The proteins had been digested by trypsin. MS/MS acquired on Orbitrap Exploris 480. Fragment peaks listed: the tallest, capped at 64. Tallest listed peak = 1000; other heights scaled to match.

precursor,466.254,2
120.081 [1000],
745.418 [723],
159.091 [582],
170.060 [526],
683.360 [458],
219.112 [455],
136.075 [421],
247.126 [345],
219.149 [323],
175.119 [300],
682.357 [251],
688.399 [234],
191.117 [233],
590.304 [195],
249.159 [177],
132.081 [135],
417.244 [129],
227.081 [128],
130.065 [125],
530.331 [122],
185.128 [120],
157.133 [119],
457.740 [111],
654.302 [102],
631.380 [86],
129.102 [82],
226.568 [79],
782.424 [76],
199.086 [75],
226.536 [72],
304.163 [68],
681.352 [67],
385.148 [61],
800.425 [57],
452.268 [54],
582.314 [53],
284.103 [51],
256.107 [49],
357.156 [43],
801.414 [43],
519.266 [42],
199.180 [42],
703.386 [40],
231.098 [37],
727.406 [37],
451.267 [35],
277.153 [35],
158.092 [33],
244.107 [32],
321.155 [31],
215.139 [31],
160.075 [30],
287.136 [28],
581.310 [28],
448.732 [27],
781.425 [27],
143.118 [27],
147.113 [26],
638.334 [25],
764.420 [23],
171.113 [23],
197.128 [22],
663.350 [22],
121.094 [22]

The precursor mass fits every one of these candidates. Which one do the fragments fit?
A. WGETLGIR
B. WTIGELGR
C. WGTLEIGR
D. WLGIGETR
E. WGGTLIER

(E)

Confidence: 99%
Ion assignments:
ion	m/z
y1-NH3	158.092
imm W	159.091
y1	175.119
b2	244.107
y2-NH3	287.136
y2	304.163
y3	417.244
precursor-NH3^2	457.740
y4	530.331
y5	631.380
y6	688.399
y7-H2O	727.406
y7	745.418